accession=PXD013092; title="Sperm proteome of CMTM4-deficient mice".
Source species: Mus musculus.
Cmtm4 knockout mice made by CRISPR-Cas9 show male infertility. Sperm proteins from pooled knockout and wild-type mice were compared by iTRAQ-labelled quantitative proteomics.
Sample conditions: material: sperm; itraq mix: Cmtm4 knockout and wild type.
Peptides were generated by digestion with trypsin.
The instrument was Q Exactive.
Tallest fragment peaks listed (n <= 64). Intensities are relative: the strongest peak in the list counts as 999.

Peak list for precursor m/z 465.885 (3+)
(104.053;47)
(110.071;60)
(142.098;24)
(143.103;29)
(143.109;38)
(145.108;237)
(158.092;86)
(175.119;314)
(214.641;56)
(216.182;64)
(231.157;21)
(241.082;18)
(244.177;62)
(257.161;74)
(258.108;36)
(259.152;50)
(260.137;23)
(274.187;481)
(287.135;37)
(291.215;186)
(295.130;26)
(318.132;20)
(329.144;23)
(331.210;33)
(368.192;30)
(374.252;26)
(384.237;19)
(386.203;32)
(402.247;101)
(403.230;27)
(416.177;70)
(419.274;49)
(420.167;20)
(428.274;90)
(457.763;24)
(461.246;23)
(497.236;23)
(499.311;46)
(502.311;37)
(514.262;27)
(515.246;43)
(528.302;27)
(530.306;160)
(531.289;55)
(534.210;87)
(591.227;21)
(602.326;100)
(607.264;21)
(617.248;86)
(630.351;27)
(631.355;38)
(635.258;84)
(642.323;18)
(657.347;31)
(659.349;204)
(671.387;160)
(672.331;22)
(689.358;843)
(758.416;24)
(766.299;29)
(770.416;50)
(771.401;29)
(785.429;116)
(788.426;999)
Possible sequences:
1. [iTRAQ4plex]-DC[Carbamidomethyl]NTMMAHK[iTRAQ4plex] [99%]
PTMs: an iTRAQ 4-plex tag on the N-terminus, carbamidomethylation on C2 and an iTRAQ 4-plex tag on K9
Molecular formula: C50[13C]6H94N16[15N]2O17S3
Explained intensity: 26%
Bonds covered: 8 of 8
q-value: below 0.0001
Protein: Inactive ribonuclease-like protein 10 (Rnase10, Q9D5A9)
Location: 112-120
Species: Mus musculus
Interpreted peaks:
imm M	104.053
imm H	110.071
whole tag	145.108
y2++	214.641
b1+	260.137
y1-NH3+	274.187
y1+	291.215
b2+	420.167
y2+	428.274
y3+	499.311
b3+	534.210
a4+	607.264
b4-H2O+	617.248
y4+	630.351
b4+	635.258
b5+	766.299